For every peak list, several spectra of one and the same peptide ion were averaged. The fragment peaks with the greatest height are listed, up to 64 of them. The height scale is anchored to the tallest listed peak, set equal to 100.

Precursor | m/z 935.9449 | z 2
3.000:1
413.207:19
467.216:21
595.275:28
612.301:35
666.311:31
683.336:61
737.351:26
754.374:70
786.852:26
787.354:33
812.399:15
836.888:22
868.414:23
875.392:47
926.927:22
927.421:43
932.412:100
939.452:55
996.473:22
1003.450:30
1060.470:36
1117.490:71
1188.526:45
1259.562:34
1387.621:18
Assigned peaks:
m/z 875.392: y7
m/z 932.412: y8
m/z 1003.450: y9
m/z 1060.470: y10
m/z 1117.490: y11
m/z 1188.526: y12
m/z 1259.562: y13
m/z 1387.621: y14
m/z 786.852: y16++
m/z 413.207: b5
m/z 612.301: b7
m/z 683.336: b8
m/z 754.374: b9
m/z 868.414: b11
m/z 939.452: b12
m/z 996.473: b13
m/z 467.216: b6-NH3
m/z 595.275: b7-NH3
m/z 666.311: b8-NH3
m/z 737.351: b9-NH3
m/z 926.927: prec-H2O++
m/z 927.421: prec-NH3++
m/z 787.354: y16++ 13C
Sequence: GAAVNAQAAGGAGPSC[Carbamidomethyl]QVER
Conf.: 99%
Other possibilities: none close
PTMs: carbamidomethylation on C16; Share of listed intensity explained: 96%; Order not fixed by the main ion series: G1-V4, P14-R20

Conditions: Taxon: Zea mays. How were the ions fragmented? By CID.